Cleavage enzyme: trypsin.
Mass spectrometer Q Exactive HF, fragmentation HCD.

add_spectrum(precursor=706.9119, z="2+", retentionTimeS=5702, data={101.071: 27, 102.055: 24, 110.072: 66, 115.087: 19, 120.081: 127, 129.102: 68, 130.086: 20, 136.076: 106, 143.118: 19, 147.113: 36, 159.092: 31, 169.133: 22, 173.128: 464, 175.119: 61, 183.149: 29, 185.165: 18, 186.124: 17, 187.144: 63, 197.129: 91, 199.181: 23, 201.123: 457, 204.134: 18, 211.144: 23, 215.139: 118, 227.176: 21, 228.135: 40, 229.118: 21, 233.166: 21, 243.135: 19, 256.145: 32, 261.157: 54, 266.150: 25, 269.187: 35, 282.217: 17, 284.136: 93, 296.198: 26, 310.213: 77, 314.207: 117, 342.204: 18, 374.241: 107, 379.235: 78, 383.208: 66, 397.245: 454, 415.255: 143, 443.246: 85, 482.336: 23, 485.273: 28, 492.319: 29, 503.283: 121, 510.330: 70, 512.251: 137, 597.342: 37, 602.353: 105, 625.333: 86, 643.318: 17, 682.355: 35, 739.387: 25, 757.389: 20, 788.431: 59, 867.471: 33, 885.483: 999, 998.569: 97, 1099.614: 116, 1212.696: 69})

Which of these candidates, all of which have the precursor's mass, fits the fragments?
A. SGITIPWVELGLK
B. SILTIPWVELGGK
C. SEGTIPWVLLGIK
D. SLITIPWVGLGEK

B (SILTIPWVELGGK). b and y ions with a match: 1 for A, 15 for B, 1 for C and 12 for D.

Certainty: 0.99
Fragment assignments: y8 at 885.48, a2 at 173.13, b2 at 201.12, b4-18 at 397.25, b4 at 415.26, internal-PWVE at 512.25, y5 at 503.28, internal-LT at 215.14, b3 at 314.21, y10 at 1099.61, y4 at 374.24, y6 at 602.35, y9 at 998.57, internal-LT-18 at 197.13, internal-PWVEL at 625.33, y8(2+) at 443.25, b5-18 at 510.33, y11 at 1212.70, y1-18 at 129.10, internal-PWV at 383.21, internal-LT-28 at 187.14, y7 at 788.43, y3 at 261.16, internal-LGG at 228.14, y1 at 147.11, internal-PWVELG at 682.36, y8-18 at 867.47, imm(W) at 159.09, internal-IP-28 at 183.15, y5-18 at 485.27, b3-18 at 296.20, imm(E) at 102.06, internal-IL-28 at 199.18, internal-IP at 211.14, internal-VE at 229.12, internal-IL at 227.18, y1-17 at 130.09, internal-EL at 243.14, y2 at 204.13, internal-VEL at 342.20, y2-18 at 186.12